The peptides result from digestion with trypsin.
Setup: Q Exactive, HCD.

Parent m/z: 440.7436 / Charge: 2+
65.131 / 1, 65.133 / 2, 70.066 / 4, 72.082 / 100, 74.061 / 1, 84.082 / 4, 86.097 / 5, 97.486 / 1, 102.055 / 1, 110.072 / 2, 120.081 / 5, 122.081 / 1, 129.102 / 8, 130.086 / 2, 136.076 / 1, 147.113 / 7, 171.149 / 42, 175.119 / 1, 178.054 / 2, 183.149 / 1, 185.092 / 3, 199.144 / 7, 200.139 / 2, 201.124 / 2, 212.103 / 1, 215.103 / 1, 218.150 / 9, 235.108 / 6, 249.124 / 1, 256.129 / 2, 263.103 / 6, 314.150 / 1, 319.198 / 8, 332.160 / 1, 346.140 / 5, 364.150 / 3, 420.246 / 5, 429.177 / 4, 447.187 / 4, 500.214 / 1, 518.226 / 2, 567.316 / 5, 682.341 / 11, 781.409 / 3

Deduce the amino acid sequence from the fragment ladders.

The neutral mass calculated from the precursor m/z 440.7436 and charge 2+ is 879.473 Da.

The y series goes from the C-terminus, and its starting value is water plus a proton (19.018):
y1 147.113: +128.095 = K
y2 218.150: +71.037 = A
y3 319.198: +101.048 = T
y4 420.246: +101.048 = T
y5 567.316: +147.070 = F
y6 682.341: +115.025 = D
y7 781.409: +99.068 = V
Going from the last y ion to the whole peptide (MH+): 99.07 = V

The peptide in the match is VVDFTTAK, at 879.470 Da by calculation.

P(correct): 99%
Annotation:
| m/z | ion |
|---|---|
| 147.113 | y1 |
| 218.150 | y2 |
| 319.198 | y3 |
| 420.246 | y4 |
| 567.316 | y5 |
| 682.341 | y6 |
| 781.409 | y7 |
| 199.144 | b2 |
| 129.102 | y1-H2O |
| 130.086 | y1-NH3 |
| 200.139 | y2-H2O |
| 201.124 | y2-NH3 |
| 171.149 | a2 |
| 215.103 | VD internal |
| 235.108 | DF-CO internal |
| 249.124 | FT internal |
| 263.103 | DF internal |
| 346.140 | DFT-H2O internal |
| 364.150 | DFT internal |
| 72.082 | immonium V |
| 74.061 | immonium T |
| 84.082 | immonium K-NH3 |
| 120.081 | immonium F |